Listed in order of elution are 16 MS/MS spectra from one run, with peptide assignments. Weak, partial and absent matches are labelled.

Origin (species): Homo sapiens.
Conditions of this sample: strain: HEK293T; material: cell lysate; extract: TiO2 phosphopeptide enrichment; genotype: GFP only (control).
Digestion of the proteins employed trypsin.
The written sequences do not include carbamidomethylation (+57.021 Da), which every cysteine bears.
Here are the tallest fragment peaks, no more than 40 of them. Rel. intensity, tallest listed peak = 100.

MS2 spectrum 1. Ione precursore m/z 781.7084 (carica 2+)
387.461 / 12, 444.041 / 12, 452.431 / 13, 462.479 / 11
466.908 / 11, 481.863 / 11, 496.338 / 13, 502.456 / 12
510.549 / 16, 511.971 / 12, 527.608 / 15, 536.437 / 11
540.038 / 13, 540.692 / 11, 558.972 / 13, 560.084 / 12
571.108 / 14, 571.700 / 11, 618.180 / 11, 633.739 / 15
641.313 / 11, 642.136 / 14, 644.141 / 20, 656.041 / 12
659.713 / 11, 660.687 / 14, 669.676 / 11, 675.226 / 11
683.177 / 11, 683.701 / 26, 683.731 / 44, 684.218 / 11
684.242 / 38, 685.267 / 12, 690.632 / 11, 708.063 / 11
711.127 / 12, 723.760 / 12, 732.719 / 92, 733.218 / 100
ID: no reliable match

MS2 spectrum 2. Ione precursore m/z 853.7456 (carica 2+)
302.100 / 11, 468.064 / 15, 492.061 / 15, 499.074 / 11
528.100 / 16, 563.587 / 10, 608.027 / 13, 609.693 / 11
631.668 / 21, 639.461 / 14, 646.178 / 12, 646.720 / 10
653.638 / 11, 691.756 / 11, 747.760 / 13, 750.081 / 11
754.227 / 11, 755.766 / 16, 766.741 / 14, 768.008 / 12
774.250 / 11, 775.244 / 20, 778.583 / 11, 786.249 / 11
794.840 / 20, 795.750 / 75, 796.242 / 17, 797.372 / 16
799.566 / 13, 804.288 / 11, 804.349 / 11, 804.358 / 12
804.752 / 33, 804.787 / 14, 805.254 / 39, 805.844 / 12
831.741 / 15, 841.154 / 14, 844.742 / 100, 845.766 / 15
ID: no confident match

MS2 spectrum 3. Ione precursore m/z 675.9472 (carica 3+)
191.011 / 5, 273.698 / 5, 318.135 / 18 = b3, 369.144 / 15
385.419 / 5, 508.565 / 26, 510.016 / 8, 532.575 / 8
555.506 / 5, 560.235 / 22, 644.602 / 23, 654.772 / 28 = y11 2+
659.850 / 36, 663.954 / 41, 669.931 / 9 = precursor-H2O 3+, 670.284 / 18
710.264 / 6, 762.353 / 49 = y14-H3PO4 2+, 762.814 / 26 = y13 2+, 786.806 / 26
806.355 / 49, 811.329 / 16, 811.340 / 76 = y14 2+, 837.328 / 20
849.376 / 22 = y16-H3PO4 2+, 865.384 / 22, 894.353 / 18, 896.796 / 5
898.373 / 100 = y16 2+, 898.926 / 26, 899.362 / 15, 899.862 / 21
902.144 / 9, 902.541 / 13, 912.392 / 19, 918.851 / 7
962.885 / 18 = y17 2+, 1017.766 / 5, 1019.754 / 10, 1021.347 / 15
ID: TESSPSEASQHSMQS(ph)PQK, 80%; TESSPSEASQHS(ph)MQSPQK, 5%
Positional isomers that this scan does not fully resolve.
From protein: Sex comb on midleg-like protein 2 (SCML2, Q9UQR0)

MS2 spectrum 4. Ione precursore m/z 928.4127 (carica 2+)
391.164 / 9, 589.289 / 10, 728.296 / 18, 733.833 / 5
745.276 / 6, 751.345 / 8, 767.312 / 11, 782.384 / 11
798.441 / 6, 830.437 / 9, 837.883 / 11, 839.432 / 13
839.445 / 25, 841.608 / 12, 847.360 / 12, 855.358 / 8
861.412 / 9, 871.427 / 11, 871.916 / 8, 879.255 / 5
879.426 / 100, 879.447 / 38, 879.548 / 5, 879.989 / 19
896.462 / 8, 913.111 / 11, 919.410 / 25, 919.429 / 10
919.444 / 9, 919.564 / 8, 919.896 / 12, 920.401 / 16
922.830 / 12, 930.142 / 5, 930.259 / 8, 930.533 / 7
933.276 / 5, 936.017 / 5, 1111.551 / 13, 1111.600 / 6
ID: unidentified

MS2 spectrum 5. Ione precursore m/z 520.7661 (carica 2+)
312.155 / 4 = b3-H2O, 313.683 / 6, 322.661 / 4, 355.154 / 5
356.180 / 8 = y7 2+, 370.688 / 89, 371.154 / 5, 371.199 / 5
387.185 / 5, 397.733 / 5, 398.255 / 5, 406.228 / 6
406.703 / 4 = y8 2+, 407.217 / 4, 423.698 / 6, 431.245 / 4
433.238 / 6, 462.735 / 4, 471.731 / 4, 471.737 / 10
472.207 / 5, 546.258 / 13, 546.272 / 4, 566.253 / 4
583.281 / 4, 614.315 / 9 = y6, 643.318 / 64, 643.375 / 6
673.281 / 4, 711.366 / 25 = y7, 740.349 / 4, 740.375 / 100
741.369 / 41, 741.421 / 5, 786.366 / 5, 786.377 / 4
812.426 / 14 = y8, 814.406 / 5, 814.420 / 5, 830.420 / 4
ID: EVTPESGPPK, 50%; something else, 50%

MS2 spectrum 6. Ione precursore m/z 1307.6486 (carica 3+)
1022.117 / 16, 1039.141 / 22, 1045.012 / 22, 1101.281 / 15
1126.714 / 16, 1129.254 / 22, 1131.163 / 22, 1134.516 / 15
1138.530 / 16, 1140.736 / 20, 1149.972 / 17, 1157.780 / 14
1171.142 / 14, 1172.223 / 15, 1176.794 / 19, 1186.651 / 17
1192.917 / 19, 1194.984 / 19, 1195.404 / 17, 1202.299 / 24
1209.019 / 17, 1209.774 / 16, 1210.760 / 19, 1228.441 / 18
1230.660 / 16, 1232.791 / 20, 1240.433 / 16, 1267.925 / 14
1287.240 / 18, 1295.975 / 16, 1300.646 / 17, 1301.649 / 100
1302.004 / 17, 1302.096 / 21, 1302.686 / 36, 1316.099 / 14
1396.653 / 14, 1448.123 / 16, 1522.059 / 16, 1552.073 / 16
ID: no peptide assigned

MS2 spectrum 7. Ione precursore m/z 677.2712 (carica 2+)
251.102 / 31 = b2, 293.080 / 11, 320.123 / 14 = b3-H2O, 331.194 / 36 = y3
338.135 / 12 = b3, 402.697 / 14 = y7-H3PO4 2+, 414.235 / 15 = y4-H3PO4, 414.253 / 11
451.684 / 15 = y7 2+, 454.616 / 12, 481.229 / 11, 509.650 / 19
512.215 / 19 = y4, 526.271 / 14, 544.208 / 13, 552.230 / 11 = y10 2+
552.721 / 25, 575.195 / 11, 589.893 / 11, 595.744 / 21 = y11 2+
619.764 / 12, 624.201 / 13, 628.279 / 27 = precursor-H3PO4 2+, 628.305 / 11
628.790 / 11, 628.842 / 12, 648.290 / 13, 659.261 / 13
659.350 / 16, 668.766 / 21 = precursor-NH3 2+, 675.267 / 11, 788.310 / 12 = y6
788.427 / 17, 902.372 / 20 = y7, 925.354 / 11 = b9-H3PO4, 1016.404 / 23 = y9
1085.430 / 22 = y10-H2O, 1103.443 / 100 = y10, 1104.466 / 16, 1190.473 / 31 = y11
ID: YSSGGNFET(ph)PSK, 90%; YSSGGNFETPS(ph)K, 10%
Positional isomers that this scan does not fully resolve.
Formula: C55H81N14O24P | Explained intensity: 62% | From protein: Occludin (OCLN, Q16625)

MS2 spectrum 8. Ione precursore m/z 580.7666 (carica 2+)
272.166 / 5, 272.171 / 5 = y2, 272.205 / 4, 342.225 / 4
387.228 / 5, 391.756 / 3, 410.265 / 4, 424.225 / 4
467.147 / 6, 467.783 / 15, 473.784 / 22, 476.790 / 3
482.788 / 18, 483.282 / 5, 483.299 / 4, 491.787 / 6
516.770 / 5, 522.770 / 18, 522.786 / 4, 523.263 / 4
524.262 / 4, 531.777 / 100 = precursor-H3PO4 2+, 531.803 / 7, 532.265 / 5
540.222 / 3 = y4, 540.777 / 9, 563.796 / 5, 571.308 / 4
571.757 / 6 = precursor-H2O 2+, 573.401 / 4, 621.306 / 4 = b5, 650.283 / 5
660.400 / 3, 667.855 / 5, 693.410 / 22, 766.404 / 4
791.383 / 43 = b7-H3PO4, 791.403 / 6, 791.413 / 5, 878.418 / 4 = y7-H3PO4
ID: LARLS(ph)ST(ph)PR, 30%; something else, 70%

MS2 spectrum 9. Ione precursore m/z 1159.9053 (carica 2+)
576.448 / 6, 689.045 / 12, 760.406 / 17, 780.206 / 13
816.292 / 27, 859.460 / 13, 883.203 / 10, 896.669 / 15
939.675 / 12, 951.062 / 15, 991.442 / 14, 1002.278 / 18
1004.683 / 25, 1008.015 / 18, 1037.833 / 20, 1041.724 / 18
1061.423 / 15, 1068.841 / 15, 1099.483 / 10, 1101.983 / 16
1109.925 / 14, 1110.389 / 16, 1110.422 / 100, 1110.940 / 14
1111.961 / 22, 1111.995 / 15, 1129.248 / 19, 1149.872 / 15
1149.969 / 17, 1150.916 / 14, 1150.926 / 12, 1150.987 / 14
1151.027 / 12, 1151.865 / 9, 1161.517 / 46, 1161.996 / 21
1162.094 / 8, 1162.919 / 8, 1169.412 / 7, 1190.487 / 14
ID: unidentified

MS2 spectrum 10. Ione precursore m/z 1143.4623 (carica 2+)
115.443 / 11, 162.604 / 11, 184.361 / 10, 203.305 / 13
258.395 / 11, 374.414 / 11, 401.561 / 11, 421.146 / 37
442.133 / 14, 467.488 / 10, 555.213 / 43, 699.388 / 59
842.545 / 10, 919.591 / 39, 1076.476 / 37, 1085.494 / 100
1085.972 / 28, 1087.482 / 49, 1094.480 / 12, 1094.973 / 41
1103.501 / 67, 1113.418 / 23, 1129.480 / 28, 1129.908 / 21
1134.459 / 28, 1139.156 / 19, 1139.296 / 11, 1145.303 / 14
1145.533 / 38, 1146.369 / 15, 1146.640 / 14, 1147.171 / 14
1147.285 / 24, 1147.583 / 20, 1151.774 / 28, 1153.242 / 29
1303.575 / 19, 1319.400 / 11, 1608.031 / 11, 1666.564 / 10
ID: no reliable match

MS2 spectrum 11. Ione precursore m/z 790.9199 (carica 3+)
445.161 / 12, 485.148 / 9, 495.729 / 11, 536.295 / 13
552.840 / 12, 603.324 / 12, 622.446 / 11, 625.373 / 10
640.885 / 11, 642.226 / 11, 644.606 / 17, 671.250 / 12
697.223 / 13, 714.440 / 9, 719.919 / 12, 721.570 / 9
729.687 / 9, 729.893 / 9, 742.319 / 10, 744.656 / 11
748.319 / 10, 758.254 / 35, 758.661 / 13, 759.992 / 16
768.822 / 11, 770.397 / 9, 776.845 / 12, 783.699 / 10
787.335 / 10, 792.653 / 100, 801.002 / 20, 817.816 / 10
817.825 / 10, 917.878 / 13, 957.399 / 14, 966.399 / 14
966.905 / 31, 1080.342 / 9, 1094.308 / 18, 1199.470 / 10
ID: no peptide assigned

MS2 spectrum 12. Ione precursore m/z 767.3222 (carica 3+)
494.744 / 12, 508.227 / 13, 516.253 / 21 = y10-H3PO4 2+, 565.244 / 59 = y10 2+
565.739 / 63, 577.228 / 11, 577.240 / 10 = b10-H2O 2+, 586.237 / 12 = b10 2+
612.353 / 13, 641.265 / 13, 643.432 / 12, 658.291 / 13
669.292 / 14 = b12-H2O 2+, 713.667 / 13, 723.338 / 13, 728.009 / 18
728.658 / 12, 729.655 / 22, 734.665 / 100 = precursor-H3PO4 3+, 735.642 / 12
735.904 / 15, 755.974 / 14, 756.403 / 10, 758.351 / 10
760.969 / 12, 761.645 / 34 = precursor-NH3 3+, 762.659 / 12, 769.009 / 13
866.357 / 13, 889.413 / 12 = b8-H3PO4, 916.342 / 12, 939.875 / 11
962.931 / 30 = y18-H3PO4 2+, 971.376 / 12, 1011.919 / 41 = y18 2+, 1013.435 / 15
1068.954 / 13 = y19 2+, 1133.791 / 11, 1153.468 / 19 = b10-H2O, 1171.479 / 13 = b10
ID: YNTEGRVS(ph)PSPSQES(ph)LSSSK, 15%; YNTEGRVS(ph)PSPSQESLS(ph)SSK, 10%; YNTEGRVS(ph)PSPSQESLSS(ph)SK, 10%; YNTEGRVS(ph)PSPSQESLSSS(ph)K, 10%; something else, 55%
Positional isomers that this scan does not fully resolve.

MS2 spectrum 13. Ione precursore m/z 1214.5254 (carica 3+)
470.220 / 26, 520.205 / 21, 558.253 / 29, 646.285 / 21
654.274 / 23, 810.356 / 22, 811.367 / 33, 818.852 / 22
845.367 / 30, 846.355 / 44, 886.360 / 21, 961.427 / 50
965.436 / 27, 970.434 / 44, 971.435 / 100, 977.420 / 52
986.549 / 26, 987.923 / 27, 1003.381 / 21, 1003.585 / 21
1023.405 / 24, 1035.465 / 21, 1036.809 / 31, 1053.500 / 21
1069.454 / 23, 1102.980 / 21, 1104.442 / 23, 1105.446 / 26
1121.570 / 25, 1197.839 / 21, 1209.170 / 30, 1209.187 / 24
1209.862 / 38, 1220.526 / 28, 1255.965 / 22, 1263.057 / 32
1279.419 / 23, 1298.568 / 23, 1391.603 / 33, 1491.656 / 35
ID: no reliable match

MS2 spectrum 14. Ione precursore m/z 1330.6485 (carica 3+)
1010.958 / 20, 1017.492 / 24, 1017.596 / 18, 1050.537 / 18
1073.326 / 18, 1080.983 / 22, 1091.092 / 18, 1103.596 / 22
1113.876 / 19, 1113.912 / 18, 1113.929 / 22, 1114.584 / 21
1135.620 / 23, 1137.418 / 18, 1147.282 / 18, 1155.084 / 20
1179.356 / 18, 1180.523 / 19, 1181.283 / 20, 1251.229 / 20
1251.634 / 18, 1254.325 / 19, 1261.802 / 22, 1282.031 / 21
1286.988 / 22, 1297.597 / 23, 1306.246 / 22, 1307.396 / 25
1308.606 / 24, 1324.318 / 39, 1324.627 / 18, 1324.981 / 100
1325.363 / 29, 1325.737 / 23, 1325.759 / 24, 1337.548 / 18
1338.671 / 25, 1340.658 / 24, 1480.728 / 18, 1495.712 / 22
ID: no confident match

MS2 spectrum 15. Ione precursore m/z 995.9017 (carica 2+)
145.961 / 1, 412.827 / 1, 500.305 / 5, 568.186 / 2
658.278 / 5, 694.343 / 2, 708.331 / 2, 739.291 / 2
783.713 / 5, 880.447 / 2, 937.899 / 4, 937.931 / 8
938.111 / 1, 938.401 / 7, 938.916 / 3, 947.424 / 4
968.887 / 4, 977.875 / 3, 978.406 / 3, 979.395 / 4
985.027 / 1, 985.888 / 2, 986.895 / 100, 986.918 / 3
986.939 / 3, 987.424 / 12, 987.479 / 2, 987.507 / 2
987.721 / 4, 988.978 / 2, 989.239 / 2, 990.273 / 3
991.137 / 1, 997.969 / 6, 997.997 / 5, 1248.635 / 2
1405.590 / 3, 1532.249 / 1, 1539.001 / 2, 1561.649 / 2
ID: no reliable match

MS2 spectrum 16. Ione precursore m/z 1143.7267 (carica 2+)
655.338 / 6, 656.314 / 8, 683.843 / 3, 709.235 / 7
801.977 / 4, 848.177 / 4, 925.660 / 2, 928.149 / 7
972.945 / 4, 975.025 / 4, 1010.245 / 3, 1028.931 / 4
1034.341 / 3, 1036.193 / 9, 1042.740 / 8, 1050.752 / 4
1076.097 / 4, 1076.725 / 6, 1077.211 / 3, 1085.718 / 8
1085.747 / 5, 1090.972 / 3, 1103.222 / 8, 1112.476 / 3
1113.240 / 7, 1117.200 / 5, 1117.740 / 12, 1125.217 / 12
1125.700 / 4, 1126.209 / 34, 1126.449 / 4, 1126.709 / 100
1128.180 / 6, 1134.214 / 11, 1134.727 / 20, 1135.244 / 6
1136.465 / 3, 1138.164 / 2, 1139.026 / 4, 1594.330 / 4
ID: no reliable match